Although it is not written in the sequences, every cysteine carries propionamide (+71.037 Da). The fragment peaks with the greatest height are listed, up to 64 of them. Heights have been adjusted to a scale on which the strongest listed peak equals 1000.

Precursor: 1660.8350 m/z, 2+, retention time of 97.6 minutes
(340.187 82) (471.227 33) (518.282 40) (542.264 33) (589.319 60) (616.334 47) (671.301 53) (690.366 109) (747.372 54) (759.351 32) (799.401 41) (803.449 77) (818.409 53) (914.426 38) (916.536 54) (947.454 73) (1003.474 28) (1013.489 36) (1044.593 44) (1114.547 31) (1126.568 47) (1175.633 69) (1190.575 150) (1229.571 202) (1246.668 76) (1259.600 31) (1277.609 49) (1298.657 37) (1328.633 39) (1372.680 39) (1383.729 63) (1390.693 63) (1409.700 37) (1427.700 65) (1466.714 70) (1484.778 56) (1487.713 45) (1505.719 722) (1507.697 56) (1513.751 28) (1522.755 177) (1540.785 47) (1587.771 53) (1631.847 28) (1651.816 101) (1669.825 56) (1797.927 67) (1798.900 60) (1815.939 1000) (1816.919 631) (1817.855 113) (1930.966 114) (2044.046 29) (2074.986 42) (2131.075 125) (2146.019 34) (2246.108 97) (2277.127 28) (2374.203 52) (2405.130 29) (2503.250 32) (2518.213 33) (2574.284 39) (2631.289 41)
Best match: YLPELMAEKDSLDPSFTHAMQLLTAEIEK (99%)
Modifications: none
Precursor error: +6.0 ppm
Intensity explained: 74%
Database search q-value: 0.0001
Protein's organism: Homo sapiens
Stretches of unproven order: Y1-L2, P3-E4, P14-S15, I27-E28
Annotated peaks:
* 1815.94 = y(16)
* 1505.72 = b(13)
* 1522.76 = y(27)(2+)
* 1190.58 = b(10)
* 2131.08 = y(19)
* 1930.97 = y(17)
* 690.37 = y(6)
* 1651.82 = p-H2O(2+)
* 2246.11 = y(20)
* 340.19 = internal LPE
* 803.45 = y(7)
* 1246.67 = y(11)
* 947.45 = b(8)
* 1466.71 = b(26)(2+)
* 1175.63 = y(10)
* 1797.93 = y(16)-H2O
* 1390.69 = b(12)
* 1383.73 = y(12)
* 1798.90 = y(16)-NH3
* 589.32 = y(5)
* 1484.78 = y(13)
* 916.54 = y(8)
* 747.37 = b(6)
* 1587.77 = b(28)(2+)
* 818.41 = b(7)
* 2374.20 = y(21)
* 1277.61 = b(11)
* 616.33 = b(5)
* 1487.71 = b(13)-H2O
* 1044.59 = y(9)
* 2074.99 = b(18)
* 2631.29 = b(23)
* 518.28 = y(4)
* 1372.68 = b(12)-H2O
* 2574.28 = y(23)
* 1409.70 = y(25)(2+)
* 2146.02 = b(19)
* 542.26 = internal PELMA
* 2518.21 = b(22)
* 471.23 = internal PELM
* 2503.25 = y(22)
* 1259.60 = b(22)(2+)
* 1114.55 = y(20)-H2O(2+)
* 2044.05 = y(18)
* 2405.13 = b(21)
* 1631.85 = y(14)
* 1513.75 = y(27)-H2O(2+)

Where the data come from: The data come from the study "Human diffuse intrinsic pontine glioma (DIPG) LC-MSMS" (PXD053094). This sample is of Homo sapiens origin. The study examines how H3.3K27M oncohistones drive CREB5/ID1 expression to sustain stem-like states in diffuse intrinsic pontine glioma cells, and how CREB5 cooperates with BRG1. Flag-tag immunoprecipitation coupled with mass spectrometry was used to identify interaction partners of a Flag-tagged bait, compared with an empty-vector control. Whole-cell lysates of DIPG cells immunoprecipitated with anti-Flag affinity gel, eluates run on SDS-PAGE, Coomassie-stained bands excised, in-gel digested and analysed by LC-MS/MS on a Q Exactive HF; database search against human UniProt at 1% FDR. Sample conditions: material: anti-Flag immunoprecipitate from whole-cell lysate; extract: Flag affinity pull-down, SDS-PAGE gel bands. The sample was digested using trypsin. Recorded with HCD fragmentation (instrument: Q Exactive HF).